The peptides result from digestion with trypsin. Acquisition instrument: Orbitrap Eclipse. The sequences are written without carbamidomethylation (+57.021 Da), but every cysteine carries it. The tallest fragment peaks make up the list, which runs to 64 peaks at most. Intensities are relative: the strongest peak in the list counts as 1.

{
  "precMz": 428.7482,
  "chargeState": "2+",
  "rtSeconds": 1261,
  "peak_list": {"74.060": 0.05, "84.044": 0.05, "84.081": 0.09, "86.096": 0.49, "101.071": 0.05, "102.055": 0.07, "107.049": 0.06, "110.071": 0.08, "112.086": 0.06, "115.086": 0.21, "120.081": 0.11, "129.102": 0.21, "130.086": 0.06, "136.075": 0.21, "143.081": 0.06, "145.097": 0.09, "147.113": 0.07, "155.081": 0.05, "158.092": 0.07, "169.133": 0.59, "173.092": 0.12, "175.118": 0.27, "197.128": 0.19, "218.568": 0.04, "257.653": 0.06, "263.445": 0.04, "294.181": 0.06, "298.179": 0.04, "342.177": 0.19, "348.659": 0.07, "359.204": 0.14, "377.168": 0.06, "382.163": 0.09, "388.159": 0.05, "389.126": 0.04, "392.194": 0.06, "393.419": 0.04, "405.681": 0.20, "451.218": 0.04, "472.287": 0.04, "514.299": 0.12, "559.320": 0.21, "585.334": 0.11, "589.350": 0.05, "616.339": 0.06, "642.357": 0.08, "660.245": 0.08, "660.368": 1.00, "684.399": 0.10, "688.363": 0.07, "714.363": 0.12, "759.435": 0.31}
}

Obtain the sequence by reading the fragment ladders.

Precursor record: m/z 428.7482 | charge 2+ | neutral mass 855.482 Da.

y series (read from the C-terminus; start 19.018, water plus a proton):
y1 175.118: +156.100 = R
y3 359.204: +184.086 = a gap that may be P + S (this step gives no order)
y4 472.287: +113.083 = L/I
y5 559.320: +87.033 = S
y6 660.368: +101.048 = T
y7 759.435: +99.067 = V
From the final y ion to the whole peptide (MH+): 97.05 = P

b series, read from the N-terminus, beginning at a proton (1.007):
b2 197.128: +196.121 = a gap that may be P + V (this step gives no order)
b3 298.179: +101.051 = T

From these steps alone: PVTSL<184.086>R. Each L may be isoleucine.

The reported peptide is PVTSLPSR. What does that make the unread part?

PS weighs 184.085, for the gap of 184.086.
Peptide mass: 855.481 Da (calculated).

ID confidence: very strong, 99%
Peak labels:
mz,ion
175.118,y_1
359.204,y_3
472.287,y_4
559.320,y_5
660.368,y_6
759.435,y_7
197.128,b_2
298.179,b_3
158.092,y_1-NH3
342.177,y_3-NH3
642.357,y_6-H2O
169.133,a_2
74.060,immonium T
86.096,immonium L/I
112.086,immonium R-NH3